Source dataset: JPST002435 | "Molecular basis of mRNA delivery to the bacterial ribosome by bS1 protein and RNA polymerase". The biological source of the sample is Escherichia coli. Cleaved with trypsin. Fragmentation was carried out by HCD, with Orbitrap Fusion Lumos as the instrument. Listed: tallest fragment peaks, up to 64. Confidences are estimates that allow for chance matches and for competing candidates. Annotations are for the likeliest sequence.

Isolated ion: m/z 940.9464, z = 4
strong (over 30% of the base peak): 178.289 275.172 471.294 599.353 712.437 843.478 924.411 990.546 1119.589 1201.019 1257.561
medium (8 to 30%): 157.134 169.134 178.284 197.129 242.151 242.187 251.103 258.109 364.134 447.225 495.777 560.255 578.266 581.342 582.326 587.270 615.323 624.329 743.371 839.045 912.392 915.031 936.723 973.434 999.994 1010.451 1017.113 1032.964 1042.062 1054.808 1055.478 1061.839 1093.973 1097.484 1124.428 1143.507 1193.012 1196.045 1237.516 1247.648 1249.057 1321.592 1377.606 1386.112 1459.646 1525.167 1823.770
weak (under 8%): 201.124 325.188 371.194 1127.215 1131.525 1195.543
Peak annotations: 275.172: y3 | 471.294: y5 | 599.353: y6 | 712.437: y7 | 843.478: y8 | 990.546: y9 | 495.777: y9++ | 1119.589: y10 | 1247.648: y11 | 624.329: y11++ | 1061.839: y29+++ | 1127.215: y31+++ | 251.103: b2 | 578.266: b5 | 1093.973: b20++ | 1143.507: b21++ | 1201.019: b22++ | 1257.561: b23++ | 1321.592: b24++ | 1386.112: b25++ | 1459.646: b26++ | 1525.167: b27++ | 201.124: y2-NH3 | 582.326: y6-NH3 | 615.323: y11-H2O++ | 364.134: b3-H2O | 560.255: b5-H2O | 1249.057: b23-NH3++ | 1377.606: b25-NH3++ | 169.134: int. PV-CO | 197.129: int. PV | 242.151: int. IQ | 258.109: int. QE | 325.188: int. QPV | 371.194: int. IQE | 587.270: int. PMMNI
Assignment: YSMPVPMMNIIN(+0.98)GGEHADNNVDIQEFMIQPVGAK
Confidence in the match: 60%
Runners-up: YSMPVPMMN(+0.98)IINGGEHADNNVDIQEFMIQPVGAK, probability 10%; YSMPVPMMNIINGGEHADN(+0.98)NVDIQEFMIQPVGAK, probability 10%; YSMPVPMMNIINGGEHADNN(+0.98)VDIQEFMIQPVGAK, probability 5%; anything else, probability 15%
Localization is not certain.
Species: Escherichia coli
Neutral mass: 3759.756 Da